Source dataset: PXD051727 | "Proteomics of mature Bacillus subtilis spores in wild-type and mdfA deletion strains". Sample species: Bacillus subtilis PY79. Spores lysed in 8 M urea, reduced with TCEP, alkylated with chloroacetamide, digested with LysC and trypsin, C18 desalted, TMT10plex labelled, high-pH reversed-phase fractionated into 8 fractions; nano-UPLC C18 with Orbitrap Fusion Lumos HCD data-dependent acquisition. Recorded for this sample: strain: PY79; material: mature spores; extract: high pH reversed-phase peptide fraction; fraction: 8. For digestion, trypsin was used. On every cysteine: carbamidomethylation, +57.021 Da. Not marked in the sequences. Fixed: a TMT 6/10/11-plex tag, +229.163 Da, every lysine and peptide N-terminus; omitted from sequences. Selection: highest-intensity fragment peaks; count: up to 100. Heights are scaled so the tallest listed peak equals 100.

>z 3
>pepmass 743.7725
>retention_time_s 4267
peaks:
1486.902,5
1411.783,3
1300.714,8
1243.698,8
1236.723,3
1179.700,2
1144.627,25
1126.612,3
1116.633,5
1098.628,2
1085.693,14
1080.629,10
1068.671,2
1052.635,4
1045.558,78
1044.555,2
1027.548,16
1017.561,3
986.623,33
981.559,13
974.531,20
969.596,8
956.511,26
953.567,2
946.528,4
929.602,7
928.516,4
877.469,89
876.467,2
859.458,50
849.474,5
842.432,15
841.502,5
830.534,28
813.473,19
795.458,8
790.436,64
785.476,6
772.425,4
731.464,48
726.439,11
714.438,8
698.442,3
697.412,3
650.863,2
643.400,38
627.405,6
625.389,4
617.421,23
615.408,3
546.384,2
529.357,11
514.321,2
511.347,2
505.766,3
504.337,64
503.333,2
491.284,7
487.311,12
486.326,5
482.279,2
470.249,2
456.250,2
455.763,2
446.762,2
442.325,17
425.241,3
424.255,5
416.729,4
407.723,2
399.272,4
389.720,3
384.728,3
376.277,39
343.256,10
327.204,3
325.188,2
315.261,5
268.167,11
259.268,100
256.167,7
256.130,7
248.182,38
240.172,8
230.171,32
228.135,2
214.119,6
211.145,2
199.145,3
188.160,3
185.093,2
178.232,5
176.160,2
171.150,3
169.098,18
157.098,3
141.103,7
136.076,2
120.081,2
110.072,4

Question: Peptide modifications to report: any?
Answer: Yes, as follows: oxidation on M5.

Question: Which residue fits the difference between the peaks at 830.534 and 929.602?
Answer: gap=99.068; residue=valine (V); residue mass=99.068

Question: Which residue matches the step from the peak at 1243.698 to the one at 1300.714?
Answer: The two peaks differ by 57.016; this matches glycine (G), residue mass 57.021.

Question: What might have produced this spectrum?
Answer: IVSNM(+15.99)SPAVVGVVNIQK - secure, 99%

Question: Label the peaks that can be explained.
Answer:
  877.469 b6
  1045.558 b8
  790.436 b5
  504.337 y2
  859.458 b6-H2O
  731.464 y4
  376.277 y1
  643.400 b4
  986.623 y7
  230.171 cleaved tag
  830.534 y5
  956.511 b7-H2O
  1144.627 b9
  617.421 y3
  813.473 b6-CH4SO
  169.098 internal-PA
  442.325 b2
  1027.548 b8-H2O
  1085.693 y8
  981.559 b8-CH4SO
  487.311 y2-NH3
  268.167 internal-PAV
  529.357 b3
  726.439 b5-CH4SO
  1080.629 b9-CH4SO
  343.256 b1
  1243.698 b10
  969.596 y7-NH3
  714.438 y4-NH3
  1300.714 b11
  256.167 internal-VVG
  141.103 internal-PA-CO
  256.130 internal-SPA
  929.602 y6
  214.119 internal-VN
  486.326 y2-H2O
  424.255 internal-PAVVG
  849.474 a6
  1116.633 a9
  315.261 a1
  625.389 b4-H2O
  772.425 b5-H2O
  1126.612 b9-H2O
  327.204 internal-VNI
  171.150 internal-VV-CO
  1236.723 b11-CH4SO
  157.098 internal-VG
  615.408 a4
  1017.561 a8
  199.145 internal-VV
  185.093 internal-SP
  1179.700 b10-CH4SO
  1068.671 y8-NH3
  228.135 internal-NI
  511.347 b3-H2O

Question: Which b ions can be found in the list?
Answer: b1, b2, b3, b4, b5, b6, b8, b9, b10 and b11.

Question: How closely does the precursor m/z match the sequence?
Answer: The calculated m/z is 743.7729, so the error is -0.5 ppm.

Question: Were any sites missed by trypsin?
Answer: Missed sites: 0.

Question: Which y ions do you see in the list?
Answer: y1, y2, y3, y4, y5, y6, y7 and y8.